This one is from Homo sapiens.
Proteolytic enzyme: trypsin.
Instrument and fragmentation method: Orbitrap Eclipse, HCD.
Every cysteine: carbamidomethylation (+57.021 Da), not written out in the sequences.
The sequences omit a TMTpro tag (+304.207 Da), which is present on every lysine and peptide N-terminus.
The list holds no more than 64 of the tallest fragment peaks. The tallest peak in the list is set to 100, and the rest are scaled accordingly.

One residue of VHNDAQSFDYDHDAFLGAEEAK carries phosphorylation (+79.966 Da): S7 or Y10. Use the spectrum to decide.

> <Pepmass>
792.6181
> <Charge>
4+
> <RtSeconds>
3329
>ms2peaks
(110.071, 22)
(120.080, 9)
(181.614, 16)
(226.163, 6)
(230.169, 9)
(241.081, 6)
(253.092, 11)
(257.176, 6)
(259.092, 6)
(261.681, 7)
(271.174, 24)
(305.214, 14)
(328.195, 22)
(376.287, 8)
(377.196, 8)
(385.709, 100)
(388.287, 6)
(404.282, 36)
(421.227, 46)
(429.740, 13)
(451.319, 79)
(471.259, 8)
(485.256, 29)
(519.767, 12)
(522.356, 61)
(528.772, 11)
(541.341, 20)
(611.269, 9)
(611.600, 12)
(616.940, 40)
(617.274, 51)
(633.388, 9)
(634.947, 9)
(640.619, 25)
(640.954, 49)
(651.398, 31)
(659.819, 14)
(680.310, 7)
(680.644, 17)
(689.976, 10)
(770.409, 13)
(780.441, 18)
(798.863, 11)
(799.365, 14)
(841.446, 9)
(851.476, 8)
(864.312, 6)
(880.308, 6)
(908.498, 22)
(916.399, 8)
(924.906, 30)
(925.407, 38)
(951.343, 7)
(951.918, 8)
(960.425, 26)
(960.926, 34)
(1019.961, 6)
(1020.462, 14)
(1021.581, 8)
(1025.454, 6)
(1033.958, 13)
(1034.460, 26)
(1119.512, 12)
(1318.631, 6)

The location is Y10: VHNDAQSFDY[Phospho]DHDAFLGAEEAK. Judged by b7^2+ at 528.772, b9^2+ at 659.819 and b9 at 1318.631, the fit is to Y10 and not to S7.

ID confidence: 98%
Peak labels: 451.319 -> y1, 226.163 -> y1^2+, 522.356 -> y2, 261.681 -> y2^2+, 651.398 -> y3, 780.441 -> y4, 851.476 -> y5, 908.498 -> y6, 1021.581 -> y7, 404.282 -> b1, 541.341 -> b2, 271.174 -> b2^2+, 328.195 -> b3^2+, 770.409 -> b4, 385.709 -> b4^2+, 841.446 -> b5, 421.227 -> b5^2+, 485.256 -> b6^2+, 528.772 -> b7^2+, 1318.631 -> b9, 659.819 -> b9^2+, 633.388 -> y3-H2O, 377.196 -> b4-NH3^2+, 519.767 -> b7-H2O^2+, 376.287 -> a1, 241.081 -> int(EE-H2O), 253.092 -> int(DH), 259.092 -> int(EE), 110.071 -> immonium H, 120.080 -> immonium F, 305.214 -> whole tag